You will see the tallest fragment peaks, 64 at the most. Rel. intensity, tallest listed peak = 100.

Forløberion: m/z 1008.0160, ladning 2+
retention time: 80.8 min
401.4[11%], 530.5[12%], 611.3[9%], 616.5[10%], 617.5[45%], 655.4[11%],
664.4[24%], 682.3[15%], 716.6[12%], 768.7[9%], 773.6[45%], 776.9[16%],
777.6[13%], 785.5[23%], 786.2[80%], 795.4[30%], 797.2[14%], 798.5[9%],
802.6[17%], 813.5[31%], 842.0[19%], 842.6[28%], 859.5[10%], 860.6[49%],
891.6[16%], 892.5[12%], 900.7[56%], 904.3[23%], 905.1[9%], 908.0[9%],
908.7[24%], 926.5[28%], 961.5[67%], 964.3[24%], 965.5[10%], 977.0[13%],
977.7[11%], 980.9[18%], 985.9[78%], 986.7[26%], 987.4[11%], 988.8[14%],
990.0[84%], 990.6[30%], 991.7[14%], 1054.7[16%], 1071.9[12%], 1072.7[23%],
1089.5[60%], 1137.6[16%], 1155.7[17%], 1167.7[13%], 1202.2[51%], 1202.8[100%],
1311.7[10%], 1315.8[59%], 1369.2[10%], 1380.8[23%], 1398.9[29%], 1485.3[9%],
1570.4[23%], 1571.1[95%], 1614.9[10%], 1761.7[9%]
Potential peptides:
#1 ESDLPSAILQTSGVSEFTK(+6.02) (prob. 0.99)
Theoretical neutral mass: 2014.0202 Da; Share of listed intensity explained: 56%; Bonds covered: 11 of 18
Explained peaks:
- y3, 401.4
- y4, 530.5
- y5, 617.5
- y6, 716.6
- y7, 773.6
- y8, 860.6
- y9, 961.5
- y10, 1089.5
- y11, 1202.8
- y12, 1315.8
- y15, 1571.1
- y15(2+), 786.2
- b8, 813.5
- b9, 926.5
- b10, 1054.7
- b11, 1155.7
- b14, 1398.9
- b16, 1614.9
- y10-NH3, 1072.7
- b6-H2O, 611.3
- b7-H2O, 682.3
- b8-H2O, 795.4
- b9-H2O, 908.7
- b11-H2O, 1137.6
- b14-H2O, 1380.8
- a8, 785.5
- y16(2+) or y8-H2O, 842.6

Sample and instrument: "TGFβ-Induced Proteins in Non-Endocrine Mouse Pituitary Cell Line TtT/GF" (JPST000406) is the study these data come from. Species: Mus musculus. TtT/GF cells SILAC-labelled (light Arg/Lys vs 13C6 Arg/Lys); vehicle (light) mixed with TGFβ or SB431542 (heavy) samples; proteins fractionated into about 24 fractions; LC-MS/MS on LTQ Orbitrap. Sample details: strain: TtT/GF; material: cultured cells; silac mix: vehicle (light) and SB431542 TGFβ receptor I inhibitor (heavy); fraction: fraction 2. Digest: trypsin. The measurements were made on LTQ Orbitrap. Fragment masses are of low resolution, good to about 0.5 m/z.